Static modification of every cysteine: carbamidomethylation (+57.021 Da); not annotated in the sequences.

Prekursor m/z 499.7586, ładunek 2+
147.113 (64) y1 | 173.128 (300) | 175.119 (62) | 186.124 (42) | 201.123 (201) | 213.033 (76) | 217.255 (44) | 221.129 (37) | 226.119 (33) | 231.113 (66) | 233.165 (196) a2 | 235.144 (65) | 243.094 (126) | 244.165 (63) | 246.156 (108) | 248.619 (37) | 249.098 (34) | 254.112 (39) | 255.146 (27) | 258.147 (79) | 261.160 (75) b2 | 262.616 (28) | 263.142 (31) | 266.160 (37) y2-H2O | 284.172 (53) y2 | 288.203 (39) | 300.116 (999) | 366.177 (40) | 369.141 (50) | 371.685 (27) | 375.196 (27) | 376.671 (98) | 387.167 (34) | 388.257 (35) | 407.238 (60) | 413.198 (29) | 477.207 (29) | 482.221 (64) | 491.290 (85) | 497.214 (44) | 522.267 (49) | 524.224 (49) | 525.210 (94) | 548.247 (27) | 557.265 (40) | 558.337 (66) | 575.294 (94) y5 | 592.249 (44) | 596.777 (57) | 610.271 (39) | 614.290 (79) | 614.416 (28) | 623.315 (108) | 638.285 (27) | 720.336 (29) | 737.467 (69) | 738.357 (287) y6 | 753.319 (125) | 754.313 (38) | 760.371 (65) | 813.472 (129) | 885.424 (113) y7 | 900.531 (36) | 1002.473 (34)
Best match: IFYGSFHK, favoured, 80%; alternatively LFYGSFHK, outside chance, 20%
I/L variants: identical fragment masses.
Measured neutral mass: 997.503 Da
Probably co-isolated: QFEHLDPQNQHTFEAR, 4+, precursor 499.99. Ions: y1 at 175.119 | y2 at 246.156 | y3 at 375.196 | y4 at 522.267 | y5 at 623.315 | y6 at 760.371 | y8 at 1002.473

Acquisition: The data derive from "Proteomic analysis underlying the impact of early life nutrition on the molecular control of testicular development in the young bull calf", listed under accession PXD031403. Sample: Bos taurus. The enzyme used for digestion was trypsin. Which instrument and fragmentation? Q Exactive and HCD.